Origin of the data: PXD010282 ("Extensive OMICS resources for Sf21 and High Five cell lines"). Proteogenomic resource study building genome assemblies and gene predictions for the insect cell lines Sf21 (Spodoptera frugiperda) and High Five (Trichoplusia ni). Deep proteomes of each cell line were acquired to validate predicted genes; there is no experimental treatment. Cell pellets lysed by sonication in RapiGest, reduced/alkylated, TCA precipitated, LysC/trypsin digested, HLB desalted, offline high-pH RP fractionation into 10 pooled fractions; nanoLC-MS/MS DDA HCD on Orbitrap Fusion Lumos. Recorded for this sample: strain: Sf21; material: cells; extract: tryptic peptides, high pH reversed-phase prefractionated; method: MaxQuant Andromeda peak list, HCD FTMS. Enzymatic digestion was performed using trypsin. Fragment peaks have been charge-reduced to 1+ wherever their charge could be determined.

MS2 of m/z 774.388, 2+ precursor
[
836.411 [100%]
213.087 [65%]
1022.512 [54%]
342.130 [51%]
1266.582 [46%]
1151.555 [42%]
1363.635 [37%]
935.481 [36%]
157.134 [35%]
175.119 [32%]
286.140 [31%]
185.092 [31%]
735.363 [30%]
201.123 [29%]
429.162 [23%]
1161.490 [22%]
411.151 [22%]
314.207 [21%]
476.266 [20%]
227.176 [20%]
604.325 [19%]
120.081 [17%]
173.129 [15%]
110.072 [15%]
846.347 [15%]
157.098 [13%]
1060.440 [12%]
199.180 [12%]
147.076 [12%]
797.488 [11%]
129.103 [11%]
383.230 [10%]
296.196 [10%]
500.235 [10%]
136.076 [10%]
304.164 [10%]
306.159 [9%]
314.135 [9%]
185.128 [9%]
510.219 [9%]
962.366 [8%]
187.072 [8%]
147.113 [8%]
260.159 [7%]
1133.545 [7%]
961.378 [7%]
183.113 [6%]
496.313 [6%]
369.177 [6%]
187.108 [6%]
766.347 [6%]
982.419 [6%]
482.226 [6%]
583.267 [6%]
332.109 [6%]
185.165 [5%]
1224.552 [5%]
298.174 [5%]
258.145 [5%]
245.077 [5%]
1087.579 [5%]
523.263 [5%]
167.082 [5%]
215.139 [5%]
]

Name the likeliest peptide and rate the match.
1. ALPDESVTMQGLMR [0.90]

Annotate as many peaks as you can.
175.119 -> y1 +R, 306.159 -> y2 +M, 476.266 -> y4 +GL, 604.325 -> y5 +Q, 735.363 -> y6 +M, 836.411 -> y7 +T, 935.481 -> y8 +V, 1022.512 -> y9 +S, 1151.555 -> y10 +E, 1266.582 -> y11 +D, 1363.635 -> y12 +P, 185.128 -> b2 +AL, 1133.545 -> y10-H2O, 157.134 -> a2, 173.129 -> internal-VT-CO, 183.113 -> internal-VT-H2O, 185.092 -> internal-PD-CO, 187.108 -> internal-SV, 201.123 -> internal-VT, 213.087 -> internal-PD, 245.077 -> internal-DE, 332.109 -> internal-DES, 342.130 -> internal-PDE, 429.162 -> internal-PDES

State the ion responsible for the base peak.
The annotation at m/z 836.411 is y7, which stands for the last 7 residues (TMQGLMR), charge 1+.

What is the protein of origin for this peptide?
SFRICE_009718 (SFRICE_009718, A0A2H1VLI5, Spodoptera frugiperda), residues 1856 to 1869 (shared; other genes: 1).

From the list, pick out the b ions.
b2.